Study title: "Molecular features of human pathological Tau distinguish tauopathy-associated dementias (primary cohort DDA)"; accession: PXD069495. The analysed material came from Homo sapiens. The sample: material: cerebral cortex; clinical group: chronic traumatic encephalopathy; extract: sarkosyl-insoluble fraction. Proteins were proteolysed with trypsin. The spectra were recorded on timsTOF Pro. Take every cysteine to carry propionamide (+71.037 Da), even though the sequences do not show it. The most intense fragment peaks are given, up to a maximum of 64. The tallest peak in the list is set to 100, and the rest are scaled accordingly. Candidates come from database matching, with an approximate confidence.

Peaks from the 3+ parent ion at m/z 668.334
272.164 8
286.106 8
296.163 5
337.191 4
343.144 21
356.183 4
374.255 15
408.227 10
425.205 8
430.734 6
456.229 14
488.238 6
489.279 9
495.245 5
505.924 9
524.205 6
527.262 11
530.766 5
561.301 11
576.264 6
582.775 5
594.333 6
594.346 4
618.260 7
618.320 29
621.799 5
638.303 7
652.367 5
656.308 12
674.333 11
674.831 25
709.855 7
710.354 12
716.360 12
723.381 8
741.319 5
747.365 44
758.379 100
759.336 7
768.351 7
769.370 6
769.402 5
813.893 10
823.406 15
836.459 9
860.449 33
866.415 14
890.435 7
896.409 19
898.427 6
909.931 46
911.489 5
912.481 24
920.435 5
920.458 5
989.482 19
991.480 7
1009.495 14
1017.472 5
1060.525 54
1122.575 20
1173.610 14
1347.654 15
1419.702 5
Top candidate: ALSSEPACLAEIEEDKAR (confidence 0.99)
Share of listed intensity explained: 60%; Cleavages seen: 13 of 17; Protein: DNA-dependent protein kinase catalytic subunit (PRKDC, P78527); Protein positions: 3340-3357; Neutral mass: 2001.980 Da
Explained peaks:
- b3, 272.164
- int. PAC, 343.144
- y3, 374.255
- y7 2+, 430.734
- int. PACL, 456.229
- b5, 488.238
- y4, 489.279
- y8 2+, 495.245
- int. PACLA, 527.262
- y9 2+, 530.766
- y5, 618.320
- b7-H2O, 638.303
- int. PACLAE, 656.308
- y11 2+, 674.333
- y12 2+, 709.855
- y6, 747.365
- y13 2+, 758.379
- y14-H2O 2+, 813.893
- y7, 860.449
- y15 2+, 866.415
- y16 2+, 909.931
- y8, 989.482
- y9, 1060.525
- y10, 1173.610
- y11, 1347.654